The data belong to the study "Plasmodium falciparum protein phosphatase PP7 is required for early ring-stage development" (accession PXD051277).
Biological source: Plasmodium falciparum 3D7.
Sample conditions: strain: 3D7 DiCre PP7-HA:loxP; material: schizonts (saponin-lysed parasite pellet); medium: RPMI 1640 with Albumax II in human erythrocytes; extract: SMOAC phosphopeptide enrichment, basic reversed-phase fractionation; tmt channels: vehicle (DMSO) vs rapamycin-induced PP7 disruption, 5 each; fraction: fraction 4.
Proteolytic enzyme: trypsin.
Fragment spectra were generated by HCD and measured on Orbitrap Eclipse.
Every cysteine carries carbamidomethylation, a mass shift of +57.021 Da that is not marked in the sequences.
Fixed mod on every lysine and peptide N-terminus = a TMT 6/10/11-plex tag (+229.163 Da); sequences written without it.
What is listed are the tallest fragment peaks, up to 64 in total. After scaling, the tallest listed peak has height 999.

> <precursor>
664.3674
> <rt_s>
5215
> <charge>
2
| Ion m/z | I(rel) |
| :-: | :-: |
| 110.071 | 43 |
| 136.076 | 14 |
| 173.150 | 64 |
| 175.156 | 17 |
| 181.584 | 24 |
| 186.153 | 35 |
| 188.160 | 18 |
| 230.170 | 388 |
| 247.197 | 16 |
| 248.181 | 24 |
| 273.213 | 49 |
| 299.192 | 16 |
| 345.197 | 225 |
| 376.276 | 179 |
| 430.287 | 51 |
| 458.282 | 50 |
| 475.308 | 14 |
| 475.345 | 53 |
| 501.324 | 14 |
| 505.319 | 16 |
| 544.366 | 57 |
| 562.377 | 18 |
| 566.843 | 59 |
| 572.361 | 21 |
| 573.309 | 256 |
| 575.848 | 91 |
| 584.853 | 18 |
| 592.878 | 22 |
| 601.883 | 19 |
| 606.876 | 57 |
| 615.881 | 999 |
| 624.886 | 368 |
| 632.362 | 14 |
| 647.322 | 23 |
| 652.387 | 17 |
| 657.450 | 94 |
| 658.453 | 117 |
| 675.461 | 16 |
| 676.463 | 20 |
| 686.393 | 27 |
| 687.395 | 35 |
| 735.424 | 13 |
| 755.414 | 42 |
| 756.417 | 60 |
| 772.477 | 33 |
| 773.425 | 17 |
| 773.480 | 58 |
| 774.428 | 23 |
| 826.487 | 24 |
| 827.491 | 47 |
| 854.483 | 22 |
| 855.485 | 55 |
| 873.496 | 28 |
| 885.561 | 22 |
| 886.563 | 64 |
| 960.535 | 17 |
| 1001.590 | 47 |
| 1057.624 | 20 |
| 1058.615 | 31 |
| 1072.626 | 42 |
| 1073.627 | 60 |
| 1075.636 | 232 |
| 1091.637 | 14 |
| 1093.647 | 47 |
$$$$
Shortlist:
1) DIDIS[Phospho]VK (0.99)
Modifications: phosphorylation on S5; Elemental formula: C50[13C]8H101N10[15N]2O20P; Precursor mass error: +0.1 ppm; Intensity explained: 31%; Bond coverage: 6 of 6; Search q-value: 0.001; Protein's organism: Plasmodium falciparum; Neutral mass: 1326.720 Da
Peak identities:
376.276  y1
475.345  y2
345.197  b1
458.282  b2
573.309  b3
686.393  b4
544.366  y3-H3PO4
657.450  y4-H3PO4
772.477  y5-H3PO4
885.561  y6-H3PO4
854.483  b6-H3PO4
430.287  a2
230.170  tag ion